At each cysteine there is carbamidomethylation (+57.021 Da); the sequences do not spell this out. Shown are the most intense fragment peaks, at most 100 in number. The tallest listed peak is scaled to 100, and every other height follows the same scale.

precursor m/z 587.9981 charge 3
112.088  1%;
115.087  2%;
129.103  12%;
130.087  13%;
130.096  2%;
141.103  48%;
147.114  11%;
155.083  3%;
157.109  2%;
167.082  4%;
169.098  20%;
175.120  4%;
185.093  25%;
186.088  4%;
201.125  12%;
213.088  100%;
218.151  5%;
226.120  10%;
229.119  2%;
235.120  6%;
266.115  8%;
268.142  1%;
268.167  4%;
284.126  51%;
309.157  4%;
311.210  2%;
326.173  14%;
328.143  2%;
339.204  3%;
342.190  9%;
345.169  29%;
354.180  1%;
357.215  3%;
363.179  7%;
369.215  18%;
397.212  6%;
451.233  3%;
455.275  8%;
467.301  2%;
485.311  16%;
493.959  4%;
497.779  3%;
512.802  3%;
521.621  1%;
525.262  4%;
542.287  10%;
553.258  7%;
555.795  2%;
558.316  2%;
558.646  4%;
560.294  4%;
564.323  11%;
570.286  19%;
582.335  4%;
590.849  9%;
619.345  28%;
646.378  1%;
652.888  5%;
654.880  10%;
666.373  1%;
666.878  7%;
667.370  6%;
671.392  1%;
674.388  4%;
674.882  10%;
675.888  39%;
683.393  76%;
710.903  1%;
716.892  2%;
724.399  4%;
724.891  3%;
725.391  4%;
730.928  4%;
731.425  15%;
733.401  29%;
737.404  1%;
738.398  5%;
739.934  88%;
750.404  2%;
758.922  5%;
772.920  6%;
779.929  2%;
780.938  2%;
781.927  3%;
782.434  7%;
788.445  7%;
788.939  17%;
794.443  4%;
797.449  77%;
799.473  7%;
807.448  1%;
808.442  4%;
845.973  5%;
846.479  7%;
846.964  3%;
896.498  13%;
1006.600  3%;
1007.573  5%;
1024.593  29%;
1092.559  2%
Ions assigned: 147.114 y1 +K | 218.151 y2 +A | 485.311 y5 +PGL | 1024.593 y10 | 512.802 y10^2+ | 590.849 y11^2+ +R | 654.880 y12^2+ +Q | 683.393 y13^2+ +G | 739.934 y14^2+ +L | 797.449 y15^2+ +D | 845.973 y16^2+ +P | 564.323 y16^3+ | 169.098 b2 +AP | 284.126 b3 +D | 397.212 b4 +L | 738.398 b7 +GQR | 772.920 b15^2+ | 808.442 b16^2+ +A | 129.103 y1-H2O | 130.087 y1-NH3 | 201.125 y2-NH3 | 1007.573 y10-NH3 | 582.335 y11-NH3^2+ | 674.388 y13-H2O^2+ | 674.882 y13-NH3^2+ | 730.928 y14-H2O^2+ | 731.425 y14-NH3^2+ | 788.445 y15-H2O^2+ | 788.939 y15-NH3^2+ | 266.115 b3-H2O | 141.103 a2 | 369.215 a4 | 155.083 int(PG) | 185.093 int(PD-CO) | 186.088 int(GQ) | 213.088 int(PD) | 226.120 int(PQ) | 229.119 int(DL) | 268.167 int(PGL) | 326.173 int(PDL) | 339.204 int(PGLA) | 342.190 int(GQR) | 455.275 int(LGQR) | 112.088 imm(R-NH3) | 846.479 y16^2+ isotope
Proposed sequence: APDLGQRPQGTRPGLAK - 99%
Modifications: none
Molecular formula: C75H128N26O23
Intensity explained: 71%
Bonds covered: 10 of 16
Species: Homo sapiens
Observed mass: 1760.972 Da
Stretches of unproven order: P8-R12, P13-L15

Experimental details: Sample from Homo sapiens. The fragmentation method was HCD.